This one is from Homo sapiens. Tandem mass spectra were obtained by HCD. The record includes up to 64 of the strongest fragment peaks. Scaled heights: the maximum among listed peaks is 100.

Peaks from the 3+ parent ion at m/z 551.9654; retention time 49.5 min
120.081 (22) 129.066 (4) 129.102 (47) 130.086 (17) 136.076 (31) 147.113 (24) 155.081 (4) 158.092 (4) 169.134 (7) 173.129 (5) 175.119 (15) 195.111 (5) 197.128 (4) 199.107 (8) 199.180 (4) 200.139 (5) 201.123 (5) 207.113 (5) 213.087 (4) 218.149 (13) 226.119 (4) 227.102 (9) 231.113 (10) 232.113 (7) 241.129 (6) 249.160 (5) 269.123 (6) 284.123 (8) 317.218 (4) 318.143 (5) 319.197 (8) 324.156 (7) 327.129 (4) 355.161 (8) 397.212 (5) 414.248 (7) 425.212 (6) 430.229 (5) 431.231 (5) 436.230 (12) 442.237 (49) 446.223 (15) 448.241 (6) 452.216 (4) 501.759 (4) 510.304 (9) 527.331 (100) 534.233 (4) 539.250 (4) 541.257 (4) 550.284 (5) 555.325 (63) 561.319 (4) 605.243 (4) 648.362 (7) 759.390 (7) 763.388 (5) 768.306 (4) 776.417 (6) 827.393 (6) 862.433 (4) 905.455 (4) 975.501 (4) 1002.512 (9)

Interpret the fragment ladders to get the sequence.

A precursor at m/z 551.9654 with charge 3+ means a neutral mass of 1652.874 Da.

y ions, from the C-terminus, starting at water plus a proton (19.018):
y1 147.113: +128.095 = K
y2 218.149: +71.036 = A
y3 319.197: +101.048 = T
y4 448.241: +129.044 = E
y5 561.319: +113.078 = L/I
y6 648.362: +87.043 = S
y7 776.417: +128.055 = Q
y8 905.455: +129.038 = E
y9 1002.512: +97.057 = P
MH+ - last y ion: 651.37 = an unread stretch

Stepping through the b ions from the N-terminus, beginning from a proton (1.007):
b(n) 442.237: +441.230 = an unread stretch
b(n) 555.325: +113.088 = L/I

Given the precursor mass, the b ion at 555.325 and the y ion at 1002.512 break bonds that are 97.05 apart: P

Sequence with mass gaps: {441.230}LPPEQSLETAK. L stands for leucine or isoleucine, which have the same mass.

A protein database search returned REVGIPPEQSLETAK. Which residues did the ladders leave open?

Gap 441.230 -> REVG (441.234)
Calculated mass 1652.873 Da; observed 1652.874 Da.

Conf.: 0.99
Fragment matches: a5 = 527.331; b5 = 555.325; b4 = 442.237; y1-18 = 129.102; y1 = 147.113; y1-17 = 130.086; y2 = 218.149; y9 = 1002.512; int PEQ = 355.161; y3 = 319.197; int PPE = 324.156; y6 = 648.362; y7-17 = 759.390; a4 = 414.248; y7 = 776.417; y4 = 448.241; b2-17 = 269.123; b4-17 = 425.212; y2-17 = 201.123; b8-17(2+) = 431.231; y4-18 = 430.229; y10(2+) = 550.284; y2-18 = 200.139; y5 = 561.319; y9(2+) = 501.759; int PPEQ = 452.216; y8 = 905.455